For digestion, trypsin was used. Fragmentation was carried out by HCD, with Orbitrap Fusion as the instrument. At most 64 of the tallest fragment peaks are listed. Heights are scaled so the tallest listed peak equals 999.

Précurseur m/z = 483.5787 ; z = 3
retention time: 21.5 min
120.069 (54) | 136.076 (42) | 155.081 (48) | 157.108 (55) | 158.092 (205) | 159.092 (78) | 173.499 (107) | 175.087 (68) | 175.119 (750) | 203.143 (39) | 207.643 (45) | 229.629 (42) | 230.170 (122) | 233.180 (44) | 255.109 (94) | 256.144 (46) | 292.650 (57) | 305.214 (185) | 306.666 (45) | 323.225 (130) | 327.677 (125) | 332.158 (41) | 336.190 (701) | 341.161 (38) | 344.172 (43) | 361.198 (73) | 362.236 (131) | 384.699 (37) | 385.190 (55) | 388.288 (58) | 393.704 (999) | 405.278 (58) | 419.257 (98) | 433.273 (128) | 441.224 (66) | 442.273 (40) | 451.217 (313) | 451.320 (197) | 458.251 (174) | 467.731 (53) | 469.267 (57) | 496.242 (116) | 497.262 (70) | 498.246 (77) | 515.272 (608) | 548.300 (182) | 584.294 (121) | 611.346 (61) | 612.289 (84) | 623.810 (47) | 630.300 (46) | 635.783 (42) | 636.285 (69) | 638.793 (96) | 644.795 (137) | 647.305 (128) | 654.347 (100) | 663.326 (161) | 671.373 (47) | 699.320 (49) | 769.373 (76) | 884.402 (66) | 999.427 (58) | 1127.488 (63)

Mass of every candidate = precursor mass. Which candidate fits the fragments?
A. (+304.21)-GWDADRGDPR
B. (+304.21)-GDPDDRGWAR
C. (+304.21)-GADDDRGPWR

C = (+304.21)-GADDDRGPWR. The number of matched b and y ions is 4 for A, 2 for B and 15 for C.

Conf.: high
Ion assignments: 155.081 (GP internal); 157.108 (y(1)-H2O); 158.092 (y(1)-NH3); 159.092 (immonium W); 175.119 (y(1)); 229.629 (y(3)^2); 305.214 (tag ion); 327.677 (y(5)-NH3^2); 336.190 (y(5)^2); 341.161 (GPW internal); 344.172 (y(2)-NH3); 361.198 (y(2)); 362.236 (b(1)); 384.699 (y(6)-H2O^2); 385.190 (y(6)-NH3^2); 393.704 (y(6)^2); 405.278 (a(2)); 433.273 (b(2)); 441.224 (y(3)-NH3); 451.217 (y(7)^2); 458.251 (y(3)); 467.731 (b(6)^2); 496.242 (b(7)^2); 497.262 (y(4)-H2O); 498.246 (y(4)-NH3); 515.272 (y(4)); 548.300 (b(3)); 654.347 (y(5)-NH3); 663.326 (b(4)); 671.373 (y(5)); 769.373 (y(6)-NH3); 884.402 (y(7)-NH3); 999.427 (y(8)-NH3)